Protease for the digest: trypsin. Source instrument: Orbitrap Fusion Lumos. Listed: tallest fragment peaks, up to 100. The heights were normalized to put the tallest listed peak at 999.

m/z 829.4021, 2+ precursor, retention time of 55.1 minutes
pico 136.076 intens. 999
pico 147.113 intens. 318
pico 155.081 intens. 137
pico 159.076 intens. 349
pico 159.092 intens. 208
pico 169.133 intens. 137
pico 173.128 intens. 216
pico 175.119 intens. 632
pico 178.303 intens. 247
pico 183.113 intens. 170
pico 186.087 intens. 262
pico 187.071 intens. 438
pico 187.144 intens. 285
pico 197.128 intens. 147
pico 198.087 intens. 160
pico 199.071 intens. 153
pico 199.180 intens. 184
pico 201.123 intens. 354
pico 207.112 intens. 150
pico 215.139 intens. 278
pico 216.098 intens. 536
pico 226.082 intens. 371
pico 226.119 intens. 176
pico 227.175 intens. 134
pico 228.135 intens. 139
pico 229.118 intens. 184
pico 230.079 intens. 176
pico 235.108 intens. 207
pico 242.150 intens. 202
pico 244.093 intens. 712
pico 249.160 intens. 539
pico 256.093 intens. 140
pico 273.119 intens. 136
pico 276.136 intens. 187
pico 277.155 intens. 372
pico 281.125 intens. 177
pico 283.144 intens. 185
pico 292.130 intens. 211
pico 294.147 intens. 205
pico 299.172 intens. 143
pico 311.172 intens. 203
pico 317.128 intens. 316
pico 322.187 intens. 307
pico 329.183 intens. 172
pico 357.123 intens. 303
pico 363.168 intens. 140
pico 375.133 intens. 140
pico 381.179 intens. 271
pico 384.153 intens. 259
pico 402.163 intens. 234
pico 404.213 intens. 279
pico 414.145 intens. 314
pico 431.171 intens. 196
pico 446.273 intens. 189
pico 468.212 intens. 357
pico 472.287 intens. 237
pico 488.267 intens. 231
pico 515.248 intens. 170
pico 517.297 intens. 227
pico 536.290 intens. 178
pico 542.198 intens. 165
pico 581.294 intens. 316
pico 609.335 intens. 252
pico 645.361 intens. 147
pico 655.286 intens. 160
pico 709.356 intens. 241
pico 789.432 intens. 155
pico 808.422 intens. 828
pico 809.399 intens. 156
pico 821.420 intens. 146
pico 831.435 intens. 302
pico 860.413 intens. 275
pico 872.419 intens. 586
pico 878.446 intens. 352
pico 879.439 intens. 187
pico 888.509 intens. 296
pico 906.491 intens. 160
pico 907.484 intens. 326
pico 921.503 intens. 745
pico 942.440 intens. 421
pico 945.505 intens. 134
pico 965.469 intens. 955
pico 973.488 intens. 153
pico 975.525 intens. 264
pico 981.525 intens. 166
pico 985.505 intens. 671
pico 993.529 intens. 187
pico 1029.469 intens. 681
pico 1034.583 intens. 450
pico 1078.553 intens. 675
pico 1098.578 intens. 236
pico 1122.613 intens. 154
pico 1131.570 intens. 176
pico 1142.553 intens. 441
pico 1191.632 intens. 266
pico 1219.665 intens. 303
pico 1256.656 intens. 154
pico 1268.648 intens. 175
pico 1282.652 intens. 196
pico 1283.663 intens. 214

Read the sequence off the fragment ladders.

In neutral form, the 2+ precursor at m/z 829.4021 has a mass of 1656.790 Da.

Stepping through the y ions from the C-terminus, beginning from water plus a proton (19.018):
y1 147.113: +128.095 = K
y2 294.147: +147.034 = M(+15.99)
y3 381.179: +87.032 = S
y4 468.212: +87.033 = S
y5 581.294: +113.082 = L/I
y6 709.356: +128.062 = Q
y7 872.419: +163.063 = Y
y8 985.505: +113.086 = L/I
y9 1098.578: +113.073 = L/I
y11 1283.663: +185.085 = possibly A + N, or G + Q
End of the y ladder to MH+: 374.13 = a stretch that the mass alone does not identify

Here is the b series, read from the N-terminus and starting from a proton (1.007):
b2 244.093: +243.086 = possibly D + Q, or E + N, or G + W
b3 375.133: +131.040 = M

Putting the steps together: [243.086 Da]M[185.085 Da]LLYQLSSM[Oxidation]K. This is not a full sequence. Any L could be I.

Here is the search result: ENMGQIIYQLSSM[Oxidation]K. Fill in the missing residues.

- EN: calculated 243.086, observed 243.086
- GQ: calculated 185.080, observed 185.085
Calculated mass 1656.785 Da; observed 1656.790 Da.

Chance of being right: 0.99
Ions assigned: 136.076 -> immonium Y, 147.113 -> y1, 216.098 -> a2, 226.082 -> b2-H2O, 244.093 -> b2, 276.136 -> y2-H2O, 294.147 -> y2, 299.172 -> int. GQI, 311.172 -> int. QLS-H2O, 317.128 -> int. MGQ, 329.183 -> int. QLS, 357.123 -> b3-H2O, 363.168 -> y3-H2O, 375.133 -> b3, 381.179 -> y3, 404.213 -> y4-CH4SO, 414.145 -> b4-H2O, 431.171 -> int. NMGQ, 468.212 -> y4, 517.297 -> y5-CH4SO, 542.198 -> b5-H2O, 581.294 -> y5, 645.361 -> y6-CH4SO, 655.286 -> b6-H2O, 709.356 -> y6, 808.422 -> y7-CH4SO, 872.419 -> y7, 921.503 -> y8-CH4SO, 985.505 -> y8, 1034.583 -> y9-CH4SO, 1098.578 -> y9, 1219.665 -> y11-CH4SO, 1283.663 -> y11